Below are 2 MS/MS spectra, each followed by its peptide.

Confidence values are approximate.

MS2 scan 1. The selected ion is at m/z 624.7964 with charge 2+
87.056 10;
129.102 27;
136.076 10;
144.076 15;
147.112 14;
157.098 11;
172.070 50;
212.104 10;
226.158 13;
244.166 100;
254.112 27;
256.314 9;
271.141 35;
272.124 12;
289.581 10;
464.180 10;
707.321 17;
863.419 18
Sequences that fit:
1) NGVDGVYNADPK (90%)
Mass error: +0.0 ppm; Share of listed intensity explained: 83%
Marked peaks: 244.166 [y2], 172.070 [b2], 271.141 [b3], 254.112 [b3-NH3], 129.102 [y1-H2O], 863.419 [y8], 144.076 [a2], 147.112 [y1], 272.124 [int GVD], 157.098 [int GV], 87.056 [a1], 136.076 [imm(Y)]

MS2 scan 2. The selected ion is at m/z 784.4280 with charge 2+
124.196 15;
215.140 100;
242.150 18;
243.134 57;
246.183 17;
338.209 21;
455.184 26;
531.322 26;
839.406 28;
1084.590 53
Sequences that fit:
1) EILQPGANDVWVVK (90%)
Mass error: +0.5 ppm; Share of listed intensity explained: 81%
Marked peaks: 215.140 [a2], 243.134 [b2], 1084.590 [y10], 531.322 [y4], 338.209 [b3-H2O], 242.150 [int LQ], 246.183 [y2]

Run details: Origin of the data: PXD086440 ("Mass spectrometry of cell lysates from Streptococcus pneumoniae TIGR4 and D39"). The study's record names Streptococcus pneumoniae TIGR4 and Streptococcus pneumoniae D39. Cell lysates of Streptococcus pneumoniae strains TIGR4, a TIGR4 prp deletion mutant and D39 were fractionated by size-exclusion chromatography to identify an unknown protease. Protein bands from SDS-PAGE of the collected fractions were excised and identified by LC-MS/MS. The proteins were cleaved with trypsin. Acquisition details: instrument Q Exactive HF, fragmentation HCD.